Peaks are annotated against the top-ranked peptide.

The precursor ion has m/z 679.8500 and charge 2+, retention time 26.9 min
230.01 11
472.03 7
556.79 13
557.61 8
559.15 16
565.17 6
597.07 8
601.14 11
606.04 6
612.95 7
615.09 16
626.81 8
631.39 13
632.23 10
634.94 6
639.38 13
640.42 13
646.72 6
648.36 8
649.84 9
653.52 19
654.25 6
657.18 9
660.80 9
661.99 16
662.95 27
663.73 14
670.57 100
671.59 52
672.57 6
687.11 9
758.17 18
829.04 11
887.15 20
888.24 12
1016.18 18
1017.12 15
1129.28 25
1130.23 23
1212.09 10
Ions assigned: 559.15 (y(5)), 687.11 (y(6)), 758.17 (y(7)), 887.15 (y(8)), 1016.18 (y(9)), 1129.28 (y(10)), 565.17 (y(10)(2+)), 230.01 (b(2)), 472.03 (b(4)), 601.14 (b(5)), 654.25 (b(6)-H2O), 670.57 (prec-H2O(2+)), 888.24 (y(8) 13C)
Match: TQLEEAQNNAIK, 0.99
Theoretical neutral mass: 1357.6838 Da | Error: +1.2 ppm | Share of listed intensity explained: 42% | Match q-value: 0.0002 | Residues the ladder does not order: T1-Q2, N8-K12

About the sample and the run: The digesting enzyme was trypsin. Which fragmentation method? CID. The fragment scans are low resolution (about ±0.5 m/z).